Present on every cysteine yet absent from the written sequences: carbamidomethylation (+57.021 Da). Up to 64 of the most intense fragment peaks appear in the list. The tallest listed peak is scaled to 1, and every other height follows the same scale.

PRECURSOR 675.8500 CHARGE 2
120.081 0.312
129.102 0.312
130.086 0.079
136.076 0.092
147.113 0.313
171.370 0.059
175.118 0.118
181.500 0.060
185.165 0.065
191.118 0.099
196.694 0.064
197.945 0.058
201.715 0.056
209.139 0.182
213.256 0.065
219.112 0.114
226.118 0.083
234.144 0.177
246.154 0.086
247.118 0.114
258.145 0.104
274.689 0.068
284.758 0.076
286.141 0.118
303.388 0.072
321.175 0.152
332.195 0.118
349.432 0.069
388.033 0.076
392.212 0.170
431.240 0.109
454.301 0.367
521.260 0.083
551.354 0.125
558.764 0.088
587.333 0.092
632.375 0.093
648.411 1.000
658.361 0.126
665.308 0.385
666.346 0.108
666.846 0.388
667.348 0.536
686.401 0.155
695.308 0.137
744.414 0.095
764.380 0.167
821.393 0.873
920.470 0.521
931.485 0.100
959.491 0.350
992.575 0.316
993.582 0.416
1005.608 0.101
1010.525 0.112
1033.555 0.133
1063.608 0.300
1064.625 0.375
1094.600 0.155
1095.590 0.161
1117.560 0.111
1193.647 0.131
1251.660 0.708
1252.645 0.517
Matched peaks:
147.113  y1 +K
234.144  y2 +S
321.175  y3 +S
392.212  y4 +A
521.260  y5 +E
665.308  y7 +GS
764.380  y8 +V
821.393  y9 +G
920.470  y10 +V
1033.555  y11 +L
1251.660  y13 +FA
959.491  b10
1117.560  b12 +AS
129.102  y1-H2O
130.086  y1-NH3
219.112  a2
931.485  a10
666.846  p-H2O++
667.348  p-NH3++
332.195  internal-FAL
120.081  imm F
Matches: {"(+42.01)-GFALVGVGSEASSK": "firm"}
Monoisotopic mass: 1349.6827 Da | Measured neutral mass: 1349.685 Da | Residues the ladder does not order: F2-A3, G8-S9

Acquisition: The sample was taken from Homo sapiens. Sample details: run type: fraction series; strain: HEK293; material: cells; fraction: 16. The digesting enzyme was trypsin. Frag. method: HCD.